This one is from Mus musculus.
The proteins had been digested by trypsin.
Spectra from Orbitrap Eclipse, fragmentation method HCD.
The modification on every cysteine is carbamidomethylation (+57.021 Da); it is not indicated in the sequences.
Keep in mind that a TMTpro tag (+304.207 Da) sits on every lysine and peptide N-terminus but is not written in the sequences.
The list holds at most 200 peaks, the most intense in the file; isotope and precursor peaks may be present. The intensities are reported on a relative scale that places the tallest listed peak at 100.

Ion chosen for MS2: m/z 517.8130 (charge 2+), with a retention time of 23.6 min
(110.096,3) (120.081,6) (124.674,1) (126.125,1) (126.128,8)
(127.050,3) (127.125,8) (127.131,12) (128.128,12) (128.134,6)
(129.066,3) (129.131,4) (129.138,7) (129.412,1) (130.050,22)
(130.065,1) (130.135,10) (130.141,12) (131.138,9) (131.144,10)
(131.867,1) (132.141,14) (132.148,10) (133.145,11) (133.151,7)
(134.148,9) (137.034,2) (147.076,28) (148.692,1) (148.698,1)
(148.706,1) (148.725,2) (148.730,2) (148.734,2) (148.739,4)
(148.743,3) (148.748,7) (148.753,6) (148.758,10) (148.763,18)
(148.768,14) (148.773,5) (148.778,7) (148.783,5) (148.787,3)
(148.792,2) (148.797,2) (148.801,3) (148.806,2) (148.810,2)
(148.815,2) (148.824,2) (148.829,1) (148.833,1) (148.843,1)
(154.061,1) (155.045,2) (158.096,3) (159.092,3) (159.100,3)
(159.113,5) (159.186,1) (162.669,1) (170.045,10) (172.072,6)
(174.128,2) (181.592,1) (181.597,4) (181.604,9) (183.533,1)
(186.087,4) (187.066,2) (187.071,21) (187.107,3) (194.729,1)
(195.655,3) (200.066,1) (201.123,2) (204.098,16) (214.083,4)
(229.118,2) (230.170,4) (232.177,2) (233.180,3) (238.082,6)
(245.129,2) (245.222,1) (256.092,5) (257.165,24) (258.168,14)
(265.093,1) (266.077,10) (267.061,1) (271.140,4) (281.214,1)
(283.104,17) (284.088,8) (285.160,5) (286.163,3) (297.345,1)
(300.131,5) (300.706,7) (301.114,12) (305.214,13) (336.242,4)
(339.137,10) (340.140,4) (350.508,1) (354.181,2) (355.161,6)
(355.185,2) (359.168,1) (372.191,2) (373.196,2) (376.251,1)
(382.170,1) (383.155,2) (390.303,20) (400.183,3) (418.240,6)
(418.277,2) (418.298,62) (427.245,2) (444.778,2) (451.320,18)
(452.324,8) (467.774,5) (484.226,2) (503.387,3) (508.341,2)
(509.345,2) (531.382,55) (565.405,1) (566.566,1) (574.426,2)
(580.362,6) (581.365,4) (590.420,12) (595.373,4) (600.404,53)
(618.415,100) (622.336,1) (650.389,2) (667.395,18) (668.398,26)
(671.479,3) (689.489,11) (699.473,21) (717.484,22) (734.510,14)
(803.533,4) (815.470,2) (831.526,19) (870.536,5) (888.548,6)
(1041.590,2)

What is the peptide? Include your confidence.
ILSVNGQ
How sure: almost certain

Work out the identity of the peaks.
tag reporter at 126.13; tag reporter at 126.13; tag reporter at 127.13; tag reporter at 127.13; tag reporter at 128.13; tag reporter at 128.13; y1-H2O at 129.07; tag reporter at 129.13; tag reporter at 129.14; tag reporter at 130.14; tag reporter at 130.14; tag reporter at 131.14; tag reporter at 131.14; tag reporter at 132.14; tag reporter at 132.15; tag reporter at 133.15; tag reporter at 133.15; tag reporter at 134.15; y1 at 147.08; internal-SV-CO at 159.11; internal-NG at 172.07; y2-H2O at 186.09; y2-NH3 at 187.07; internal-SV at 187.11; internal-LS at 201.12; y2 at 204.10; internal-VNG at 271.14; y3-H2O at 300.13; y3-NH3 at 301.11; intact tag at 305.21; a1 at 390.30; y4-NH3 at 400.18; b1 at 418.30; a2 at 503.39; b2 at 531.38; a3 at 590.42; b3-H2O at 600.40; b3 at 618.42; a4 at 689.49; b4-H2O at 699.47; b4 at 717.48; a5 at 803.53; b5 at 831.53; b6-H2O at 870.54; b6 at 888.55

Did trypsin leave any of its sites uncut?
No.

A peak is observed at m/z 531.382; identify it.
mz=531.382; ion=b2; description=the first 2 residues (IL), charge 1+

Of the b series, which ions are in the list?
b1, b2, b3, b4, b5 and b6.

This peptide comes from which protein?
Synaptojanin-2-binding protein (Synj2bp, Q9D6K5), residues 65 to 71 (other genes whose proteins hold it: 3).